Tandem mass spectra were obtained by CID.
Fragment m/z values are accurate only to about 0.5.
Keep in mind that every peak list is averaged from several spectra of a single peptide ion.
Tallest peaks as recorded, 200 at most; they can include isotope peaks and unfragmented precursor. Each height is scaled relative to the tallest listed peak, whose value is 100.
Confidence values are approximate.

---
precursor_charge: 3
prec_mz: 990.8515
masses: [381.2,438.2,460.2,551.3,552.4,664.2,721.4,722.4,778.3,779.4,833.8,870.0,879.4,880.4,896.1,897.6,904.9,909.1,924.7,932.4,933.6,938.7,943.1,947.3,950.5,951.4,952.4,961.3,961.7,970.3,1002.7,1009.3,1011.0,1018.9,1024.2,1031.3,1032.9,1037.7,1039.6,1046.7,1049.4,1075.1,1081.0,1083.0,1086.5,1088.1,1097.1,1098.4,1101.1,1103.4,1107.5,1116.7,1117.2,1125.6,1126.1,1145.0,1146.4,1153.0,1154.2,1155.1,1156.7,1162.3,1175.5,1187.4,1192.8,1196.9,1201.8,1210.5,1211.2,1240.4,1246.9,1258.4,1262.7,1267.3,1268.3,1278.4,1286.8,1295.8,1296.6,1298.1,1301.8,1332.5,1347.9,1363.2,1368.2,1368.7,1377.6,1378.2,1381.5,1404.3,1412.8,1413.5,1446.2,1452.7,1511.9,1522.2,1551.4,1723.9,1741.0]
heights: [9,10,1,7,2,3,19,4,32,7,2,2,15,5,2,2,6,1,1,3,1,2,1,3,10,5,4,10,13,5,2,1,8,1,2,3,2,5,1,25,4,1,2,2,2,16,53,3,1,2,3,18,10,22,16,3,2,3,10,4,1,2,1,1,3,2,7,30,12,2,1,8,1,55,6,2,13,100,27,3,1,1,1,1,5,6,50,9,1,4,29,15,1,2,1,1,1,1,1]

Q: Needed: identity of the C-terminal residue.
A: Residue: lysine (K).

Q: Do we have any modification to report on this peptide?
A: No reportable modification.

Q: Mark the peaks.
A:
y3: 381.2
y4: 438.2
y7: 721.4
y7 isotope: 722.4
y8: 778.3
y9: 879.4
y9 isotope: 880.4
b17^2+: 904.9
y10-H2O: 932.4
y10-H2O isotope: 933.6
y10: 950.5
y10 isotope: 951.4
b18^2+: 961.7
b19^2+: 1011.0
b20^2+: 1046.7
b22-H2O^2+: 1116.7
b22^2+: 1125.6
y22^2+: 1153.0
b23^2+: 1154.2
b24^2+: 1210.5
b25^2+: 1267.3
b26-H2O^2+ or y14-H2O: 1286.8
b26^2+: 1295.8
b27-H2O^2+: 1368.2
b27^2+: 1377.6
b28^2+: 1412.8

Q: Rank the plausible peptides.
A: DSGPLVPLHYYGFGYAALVATGGIIGYAK (0.99)

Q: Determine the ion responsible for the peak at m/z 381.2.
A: The ion y3 gives the peak at m/z 381.2; it corresponds to the last 3 residues (YAK), charge 1+.

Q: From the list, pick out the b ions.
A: b17, b18, b19, b20, b22, b23, b24, b25, b26, b27 and b28.

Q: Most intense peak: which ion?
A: The peak at m/z 1295.8 belongs to b26^2+, i.e. the first 26 residues (DSGPLVPLHYYGFGYAALVATGGIIG), charge 2+.

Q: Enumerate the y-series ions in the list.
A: y3, y4, y7, y8, y9, y10 and y22.